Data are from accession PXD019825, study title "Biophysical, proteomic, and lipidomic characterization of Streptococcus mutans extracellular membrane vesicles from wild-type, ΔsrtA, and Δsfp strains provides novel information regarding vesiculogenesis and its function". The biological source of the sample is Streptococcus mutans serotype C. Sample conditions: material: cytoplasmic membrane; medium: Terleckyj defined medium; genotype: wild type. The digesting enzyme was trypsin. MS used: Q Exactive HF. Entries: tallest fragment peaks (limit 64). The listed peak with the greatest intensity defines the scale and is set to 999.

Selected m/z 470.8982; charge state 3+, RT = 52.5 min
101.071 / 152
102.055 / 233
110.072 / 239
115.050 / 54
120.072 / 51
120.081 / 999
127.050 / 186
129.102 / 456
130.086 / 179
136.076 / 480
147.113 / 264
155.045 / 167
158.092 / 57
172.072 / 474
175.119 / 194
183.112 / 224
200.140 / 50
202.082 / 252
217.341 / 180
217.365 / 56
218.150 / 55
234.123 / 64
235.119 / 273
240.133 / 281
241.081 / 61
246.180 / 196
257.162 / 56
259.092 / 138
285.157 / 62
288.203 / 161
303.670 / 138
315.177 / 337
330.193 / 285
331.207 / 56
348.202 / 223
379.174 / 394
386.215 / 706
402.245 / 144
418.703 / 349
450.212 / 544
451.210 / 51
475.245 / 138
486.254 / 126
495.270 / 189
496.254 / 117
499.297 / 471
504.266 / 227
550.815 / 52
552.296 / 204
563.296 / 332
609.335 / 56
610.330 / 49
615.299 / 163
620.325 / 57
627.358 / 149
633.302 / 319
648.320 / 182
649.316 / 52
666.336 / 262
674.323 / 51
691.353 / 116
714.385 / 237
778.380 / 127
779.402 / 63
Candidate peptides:
* GNISNFSQLAGM[Oxidation]R (99%)
PTMs: oxidation on M12
Chemical formula: C58H95N19O20S
Precursor mass error: +0.4 ppm
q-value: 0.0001
Protein: DNA-directed RNA polymerase subunit beta' (rpoC, Q8DS47)
Taxon: Streptococcus mutans
Neutral mass: 1409.673 Da
What each peak is:
Imm-Q: 101.071
Imm-F: 120.081
b(2)-NH3: 155.045
y(1)-NH3: 158.092
b(2): 172.072
y(1): 175.119
a(3): 257.162
b(3): 285.157
y(3)-CH4SO: 315.177
y(3): 379.174
y(4)-CH4SO: 386.215
y(4): 450.212
y(5)-CH4SO: 499.297
y(5): 563.296
y(6)-CH4SO: 627.358
b(6): 633.302
y(6)-NH3: 674.323
y(6): 691.353
y(7)-CH4SO: 714.385
y(7): 778.380